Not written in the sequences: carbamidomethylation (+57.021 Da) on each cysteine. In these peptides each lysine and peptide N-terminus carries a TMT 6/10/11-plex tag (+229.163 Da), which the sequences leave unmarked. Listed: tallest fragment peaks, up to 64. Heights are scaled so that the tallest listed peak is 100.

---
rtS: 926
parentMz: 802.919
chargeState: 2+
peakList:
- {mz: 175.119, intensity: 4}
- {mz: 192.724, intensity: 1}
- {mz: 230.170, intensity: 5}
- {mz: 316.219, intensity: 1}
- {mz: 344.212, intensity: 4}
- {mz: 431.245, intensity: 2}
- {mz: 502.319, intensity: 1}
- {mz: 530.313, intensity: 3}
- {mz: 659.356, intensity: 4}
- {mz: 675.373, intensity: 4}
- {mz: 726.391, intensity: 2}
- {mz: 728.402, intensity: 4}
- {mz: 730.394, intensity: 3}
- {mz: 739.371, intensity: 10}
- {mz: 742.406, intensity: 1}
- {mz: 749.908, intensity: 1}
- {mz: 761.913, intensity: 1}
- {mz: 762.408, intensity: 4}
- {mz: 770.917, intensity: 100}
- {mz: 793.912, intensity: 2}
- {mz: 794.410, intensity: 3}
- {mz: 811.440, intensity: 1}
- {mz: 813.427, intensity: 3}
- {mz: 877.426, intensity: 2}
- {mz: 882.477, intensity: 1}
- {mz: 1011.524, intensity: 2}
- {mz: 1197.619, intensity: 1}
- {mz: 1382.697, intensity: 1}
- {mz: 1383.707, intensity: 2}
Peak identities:
* 175.119 = y(1) +R
* 728.402 = y(7)
* 344.212 = b(1) +N
* 431.245 = b(2) +S
* 530.313 = b(3) +V
* 659.356 = b(4) +E
* 730.394 = b(5) +A
* 877.426 = b(6) +M[Oxidation]
* 811.440 = y(8)-CH4SO
* 882.477 = y(9)-CH4SO
* 1011.524 = y(10)-CH4SO
* 1197.619 = y(12)-CH4SO
* 813.427 = b(6)-CH4SO
* 316.219 = a(1)
* 502.319 = a(3)
* 770.917 = prec-CH4SO^2+
* 793.912 = prec-H2O^2+
* 794.410 = prec-NH3^2+
* 230.170 = intact tag
Peptide call: NSVEAM[Oxidation]PQGGTLR
Confidence: 0.99
Cleavages seen: 7 of 12 | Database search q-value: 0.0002 | Measured neutral mass: 1603.823 Da | Residues whose order the peaks leave open: P7-L12

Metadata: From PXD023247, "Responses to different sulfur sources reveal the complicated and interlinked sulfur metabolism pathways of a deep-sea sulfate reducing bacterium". Organism: Oceanidesulfovibrio marinus. Experimental condition: run type: fraction series; strain: CS1; material: cells. The protease here was trypsin. Spectra from Q Exactive Plus, fragmentation method HCD.